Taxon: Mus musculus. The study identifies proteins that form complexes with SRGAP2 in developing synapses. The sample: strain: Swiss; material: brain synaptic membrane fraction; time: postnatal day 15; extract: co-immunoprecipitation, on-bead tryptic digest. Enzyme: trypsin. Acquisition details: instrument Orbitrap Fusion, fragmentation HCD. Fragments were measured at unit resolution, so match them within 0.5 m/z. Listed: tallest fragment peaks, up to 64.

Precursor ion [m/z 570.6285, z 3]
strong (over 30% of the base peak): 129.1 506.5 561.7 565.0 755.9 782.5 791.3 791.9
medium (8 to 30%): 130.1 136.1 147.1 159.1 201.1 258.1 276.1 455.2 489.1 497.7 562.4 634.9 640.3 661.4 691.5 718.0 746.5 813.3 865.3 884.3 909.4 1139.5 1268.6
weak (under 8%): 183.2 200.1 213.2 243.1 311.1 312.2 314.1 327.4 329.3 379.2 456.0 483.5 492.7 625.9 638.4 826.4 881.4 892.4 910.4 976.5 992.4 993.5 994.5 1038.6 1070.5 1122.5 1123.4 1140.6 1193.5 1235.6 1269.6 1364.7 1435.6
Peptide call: KAEIETEYSRNLEK 99%
Modified residues: none; Calculated mass: 1708.8632 Da; Precursor mass error: +0.3 ppm; Intensity explained: 58%; Backbone bonds with an ion: 11 of 13; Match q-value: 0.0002; Protein: SLIT-ROBO Rho GTPase-activating protein 1 (Srgap1, Q91Z69); Residues: 56-69; Measured neutral mass: 1708.864 Da
Ion assignments:
129.1  y1-18
136.1  immonium Y
147.1  y1
183.2  b2-17
200.1  b2
258.1  y2-18
276.1  y2
311.1  b3-18
312.2  b3-17
329.3  b3
455.2  y7(2+)
565.0  p-18(3+)
625.9  y10-18(2+)
634.9  y10(2+)
661.4  b11(2+)
691.5  y11(2+)
718.0  b12(2+)
746.5  y6
755.9  y12(2+)
782.5  b13(2+)
791.3  y13(2+)
892.4  y7-17
909.4  y7
910.4  y7 M+1
1038.6  y8
1139.5  y9
1140.6  y9 M+1
1268.6  y10
1269.6  y10 M+1
1364.7  y11-17